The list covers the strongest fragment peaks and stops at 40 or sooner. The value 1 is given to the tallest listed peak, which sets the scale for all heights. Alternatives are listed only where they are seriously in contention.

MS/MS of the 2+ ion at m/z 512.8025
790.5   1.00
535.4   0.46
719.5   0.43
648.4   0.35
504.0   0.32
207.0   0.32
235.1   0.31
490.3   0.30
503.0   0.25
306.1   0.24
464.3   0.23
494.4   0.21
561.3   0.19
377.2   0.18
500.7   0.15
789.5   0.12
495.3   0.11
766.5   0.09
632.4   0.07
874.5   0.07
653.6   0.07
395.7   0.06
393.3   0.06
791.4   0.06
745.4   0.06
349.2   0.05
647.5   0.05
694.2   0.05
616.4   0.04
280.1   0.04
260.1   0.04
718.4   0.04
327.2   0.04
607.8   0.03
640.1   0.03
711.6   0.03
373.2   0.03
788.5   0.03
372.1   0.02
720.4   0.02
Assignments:
y2	280.1
y3	393.3
y4	464.3
y5	535.4
y6	648.4
y7	719.5
y8	790.5
y8 2+	395.7
b2	235.1
b3	306.1
b4	377.2
b5	490.3
b6	561.3
b7	632.4
b8	745.4
b9	874.5
a2	207.0
a4	349.2
precursor-H2O 2+	504.0
y7 M+1	720.4
y8 M+1	791.4
Proposed sequence: AYAALAALEK[Label:2H(4)]
Probability: 99%
Alternatives: -
Modifications: a SILAC label on K10

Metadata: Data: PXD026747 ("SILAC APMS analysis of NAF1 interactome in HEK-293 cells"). Source organism: Homo sapiens. Experimental condition: strain: Flp-In T-REx 293; material: cells; time: 3 h induction. Digestion of the proteins employed trypsin. The experiment used LTQ Orbitrap Elite as its mass spectrometer. Fragment tolerance: 0.5 m/z.